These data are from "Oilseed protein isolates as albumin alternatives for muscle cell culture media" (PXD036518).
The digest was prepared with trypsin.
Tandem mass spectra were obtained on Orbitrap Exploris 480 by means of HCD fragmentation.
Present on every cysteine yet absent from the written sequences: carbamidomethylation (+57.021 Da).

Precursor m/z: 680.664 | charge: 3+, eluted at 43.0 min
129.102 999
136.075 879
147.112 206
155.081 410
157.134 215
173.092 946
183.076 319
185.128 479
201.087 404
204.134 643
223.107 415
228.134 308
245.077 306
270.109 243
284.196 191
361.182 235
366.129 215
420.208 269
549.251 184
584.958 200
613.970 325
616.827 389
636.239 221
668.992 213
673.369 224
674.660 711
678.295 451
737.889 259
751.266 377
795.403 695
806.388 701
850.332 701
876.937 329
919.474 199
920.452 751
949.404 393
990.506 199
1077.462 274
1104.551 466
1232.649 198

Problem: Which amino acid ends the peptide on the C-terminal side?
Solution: K (lysine).

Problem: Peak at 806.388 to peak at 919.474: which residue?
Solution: That is a gap of 113.086, so it matches leucine or isoleucine (L/I) (residue mass 113.084).

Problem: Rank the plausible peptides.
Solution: EASYDEIKNAIKEESEGK (confidence 0.99)

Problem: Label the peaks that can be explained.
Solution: y1-H2O+ (129.102) | immonium Y (136.075) | y1+ (147.112) | int AI-CO (157.134) | a2+ (173.092) | b2-H2O+ (183.076) | int AI (185.128) | b2+ (201.087) | y2+ (204.134) | int DE (245.077) | b3-H2O+ (270.109) | int SYD (366.129) | y4+ (420.208) | y5+ (549.251) | y15+++ (584.958) | y16+++ (613.970) | y11++ (616.827) | y12++ (673.369) | precursor-H2O+++ (674.660) | y6+ (678.295) | y13++ (737.889) | y14++ (795.403) | y7+ (806.388) | y15++ (876.937) | y8+ (919.474) | y16++ (920.452) | y9+ (990.506) | y10+ (1104.551) | y11+ (1232.649)